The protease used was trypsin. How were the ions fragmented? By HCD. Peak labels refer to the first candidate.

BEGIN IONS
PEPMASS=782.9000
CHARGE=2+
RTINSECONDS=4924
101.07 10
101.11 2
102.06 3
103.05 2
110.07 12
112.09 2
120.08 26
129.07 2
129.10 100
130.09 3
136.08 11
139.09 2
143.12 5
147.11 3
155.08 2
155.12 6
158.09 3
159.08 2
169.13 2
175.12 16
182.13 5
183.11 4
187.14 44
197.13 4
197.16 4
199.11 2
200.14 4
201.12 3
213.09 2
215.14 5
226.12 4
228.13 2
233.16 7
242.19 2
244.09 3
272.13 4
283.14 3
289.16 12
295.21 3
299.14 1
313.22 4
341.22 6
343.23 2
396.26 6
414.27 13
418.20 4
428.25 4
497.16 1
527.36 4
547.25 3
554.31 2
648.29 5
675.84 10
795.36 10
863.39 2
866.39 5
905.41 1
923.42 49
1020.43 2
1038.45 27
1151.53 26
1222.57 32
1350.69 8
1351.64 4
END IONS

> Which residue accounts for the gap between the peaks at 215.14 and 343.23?
The spacing comes out at 128.09. That corresponds to lysine (K), residue mass 128.09.

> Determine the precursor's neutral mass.
The value is 1563.785 Da, the product of (m/z − 1.00728) and 2.

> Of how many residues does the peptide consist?
Number of residues: 14.

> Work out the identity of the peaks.
175.12 -> y1 +R, 289.16 -> y2 +N, 418.20 -> y3 +E, 547.25 -> y4 +E, 648.29 -> y5 +T, 795.36 -> y6 +F, 866.39 -> y7 +A, 923.42 -> y8 +G, 1038.45 -> y9 +D, 1151.53 -> y10 +L, 1222.57 -> y11 +A, 675.84 -> y12^2 +K, 215.14 -> b2 +TI, 343.23 -> b3 +K, 414.27 -> b4 +A, 527.36 -> b5 +L, 158.09 -> y1-17, 272.13 -> y2-17, 905.41 -> y8-18, 1020.43 -> y9-18, 197.13 -> b2-18, 396.26 -> b4-18, 187.14 -> a2, 101.07 -> internal GA-28, 129.07 -> internal GA, 200.14 -> internal KA, 242.19 -> internal IK, 244.09 -> internal EN, 313.22 -> internal IKA, 428.25 -> internal KALD, 101.11 -> K immonium, 102.06 -> E immonium, 112.09 -> R-17 immonium, 120.08 -> F immonium

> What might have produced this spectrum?
TIKALDGAFTEENR
Estimated confidence: very high, 99%

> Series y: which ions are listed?
y1, y2, y3, y4, y5, y6, y7, y8, y9, y10, y11 and y12.

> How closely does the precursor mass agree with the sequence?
-2.5 ppm, based on a calculated m/z of 782.9019.

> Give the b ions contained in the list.
b2, b3, b4 and b5.

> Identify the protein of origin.
Talin-1 (TLN1, Q9Y490), residues 1542 to 1555.